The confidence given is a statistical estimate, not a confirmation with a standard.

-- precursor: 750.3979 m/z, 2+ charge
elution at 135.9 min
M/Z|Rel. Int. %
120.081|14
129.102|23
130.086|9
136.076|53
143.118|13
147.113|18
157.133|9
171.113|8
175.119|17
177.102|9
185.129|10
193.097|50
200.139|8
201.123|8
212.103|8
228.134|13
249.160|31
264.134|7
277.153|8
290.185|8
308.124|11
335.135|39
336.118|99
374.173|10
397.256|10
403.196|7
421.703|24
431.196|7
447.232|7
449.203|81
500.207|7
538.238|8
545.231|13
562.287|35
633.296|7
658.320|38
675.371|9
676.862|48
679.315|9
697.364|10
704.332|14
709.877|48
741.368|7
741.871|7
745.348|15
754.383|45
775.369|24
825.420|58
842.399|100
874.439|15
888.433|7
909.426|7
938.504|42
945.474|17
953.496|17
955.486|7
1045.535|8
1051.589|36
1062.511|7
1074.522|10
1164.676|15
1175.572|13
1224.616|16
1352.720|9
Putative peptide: (cam)-YDILLAGGQDHLK - possible; else YD(cam)ILLAGGQDHLK - unlikely
Same sequence; the site is what is uncertain.
Annotated peaks for the leading candidate: 129.102 (y1-H2O), 130.086 (y1-NH3), 136.076 (imm(Y)), 147.113 (y1), 157.133 (internal-LA-CO), 185.129 (internal-LA), 193.097 (a1), 308.124 (a2), 336.118 (b2), 397.256 (y3), 431.196 (b3-H2O), 449.203 (b3), 562.287 (b4), 675.371 (b5), 697.364 (y6), 754.383 (y7), 825.420 (y8), 938.504 (y9), 1051.589 (y10), 1164.676 (y11)

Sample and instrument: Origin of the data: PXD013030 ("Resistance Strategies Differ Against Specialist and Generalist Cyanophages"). The sample: organism: Synechococcus; treatment: cyanophage infection. The digestion used trypsin. Spectra were recorded on Q Exactive using HCD fragmentation.